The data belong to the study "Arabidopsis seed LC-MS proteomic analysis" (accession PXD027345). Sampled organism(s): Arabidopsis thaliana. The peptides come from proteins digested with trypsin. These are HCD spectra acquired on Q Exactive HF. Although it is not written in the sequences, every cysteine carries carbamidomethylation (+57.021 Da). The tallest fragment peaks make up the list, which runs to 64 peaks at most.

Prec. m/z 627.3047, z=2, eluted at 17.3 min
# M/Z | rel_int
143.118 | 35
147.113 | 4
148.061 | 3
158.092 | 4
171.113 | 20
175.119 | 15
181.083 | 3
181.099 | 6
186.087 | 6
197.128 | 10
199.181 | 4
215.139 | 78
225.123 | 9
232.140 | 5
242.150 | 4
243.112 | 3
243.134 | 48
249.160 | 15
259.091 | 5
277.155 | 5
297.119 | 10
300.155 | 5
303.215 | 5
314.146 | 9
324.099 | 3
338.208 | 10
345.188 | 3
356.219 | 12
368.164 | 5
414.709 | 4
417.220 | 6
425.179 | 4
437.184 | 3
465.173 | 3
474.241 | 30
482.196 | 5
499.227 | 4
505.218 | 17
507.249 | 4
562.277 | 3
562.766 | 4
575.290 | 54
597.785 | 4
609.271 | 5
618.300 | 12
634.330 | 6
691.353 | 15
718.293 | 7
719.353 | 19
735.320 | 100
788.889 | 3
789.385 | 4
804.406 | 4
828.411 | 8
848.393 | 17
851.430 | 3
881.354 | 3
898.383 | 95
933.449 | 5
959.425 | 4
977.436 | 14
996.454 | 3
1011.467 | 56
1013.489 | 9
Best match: EILYCTGGQGR - 99%
Precursor error: +6.2 ppm
Cleavages seen: 8 of 10
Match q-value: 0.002
Precursor neutral mass: 1252.595 Da
Fragment matches: y1-NH3 158.092 | y1 175.119 | int. GQ 186.087 | a2 215.139 | b2-H2O 225.123 | y2 232.140 | b2 243.134 | int. LY-CO 249.160 | int. LY 277.155 | int. YC 324.099 | b3-H2O 338.208 | b3 356.219 | y7++ 368.164 | y4 417.220 | int. LYC 437.184 | y5 474.241 | y6 575.290 | p-H2O++ 618.300 | y7-NH3 718.293 | y7 735.320 | y8-NH3 881.354 | y8 898.383 | y9 1011.467